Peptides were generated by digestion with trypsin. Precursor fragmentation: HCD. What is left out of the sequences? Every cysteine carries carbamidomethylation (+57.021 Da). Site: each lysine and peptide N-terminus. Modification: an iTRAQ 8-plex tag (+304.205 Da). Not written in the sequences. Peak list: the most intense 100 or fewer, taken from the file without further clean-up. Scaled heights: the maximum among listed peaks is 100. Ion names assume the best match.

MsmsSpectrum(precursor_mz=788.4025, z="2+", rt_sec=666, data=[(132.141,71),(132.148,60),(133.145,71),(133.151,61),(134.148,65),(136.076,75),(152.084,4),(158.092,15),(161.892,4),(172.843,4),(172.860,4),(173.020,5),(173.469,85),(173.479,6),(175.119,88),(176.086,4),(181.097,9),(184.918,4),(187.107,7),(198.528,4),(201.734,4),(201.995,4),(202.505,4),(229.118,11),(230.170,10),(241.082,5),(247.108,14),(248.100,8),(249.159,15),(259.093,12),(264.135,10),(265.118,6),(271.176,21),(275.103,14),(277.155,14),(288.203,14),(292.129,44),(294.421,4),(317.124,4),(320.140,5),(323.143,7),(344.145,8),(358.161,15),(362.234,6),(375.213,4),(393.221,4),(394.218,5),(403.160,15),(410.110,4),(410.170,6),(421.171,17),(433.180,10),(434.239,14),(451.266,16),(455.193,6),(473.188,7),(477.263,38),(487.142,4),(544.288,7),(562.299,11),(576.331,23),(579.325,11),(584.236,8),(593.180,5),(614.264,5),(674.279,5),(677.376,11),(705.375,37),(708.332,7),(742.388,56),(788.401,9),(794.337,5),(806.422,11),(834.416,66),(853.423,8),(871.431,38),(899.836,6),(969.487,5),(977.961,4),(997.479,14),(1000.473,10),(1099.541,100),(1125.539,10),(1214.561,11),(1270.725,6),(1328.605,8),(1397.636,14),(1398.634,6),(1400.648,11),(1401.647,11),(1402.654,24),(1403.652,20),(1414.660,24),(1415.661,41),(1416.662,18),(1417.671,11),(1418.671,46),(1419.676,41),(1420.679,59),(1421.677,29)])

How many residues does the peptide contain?
Its length is 10 residues.

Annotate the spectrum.
y1 175.119, y2 288.203, y3 451.266, y4 579.325, y5 742.388, y6 871.431, y7 1000.473, y8 1099.541, y9 1214.561, b1 362.234, b2 477.263, b3 576.331, b4 705.375, b5 834.416, b6 997.479, b7 1125.539, y1-NH3 158.092, y2-NH3 271.176, y3-NH3 434.239, y4-NH3 562.299, y6-H2O 853.423, a4 677.376, a5 806.422, a6 969.487, precursor²⁺ 788.401, int. VE 229.118, int. EE-H2O 241.082, int. YL-CO 249.159, int. EE 259.093, int. YQ-CO 264.135, int. YL 277.155, int. YQ 292.129, int. DVE 344.145, int. VEE 358.161, int. EYQ-H2O 403.160, int. EYQ 421.171, int. YQY 455.193, int. DVEE 473.188, int. EYQY 584.236, Y immonium 136.076

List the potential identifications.
GDVEEYQYLR (confidence 0.99)

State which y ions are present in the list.
y1, y2, y3, y4, y5, y6, y7, y8 and y9.

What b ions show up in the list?
b1, b2, b3, b4, b5, b6 and b7.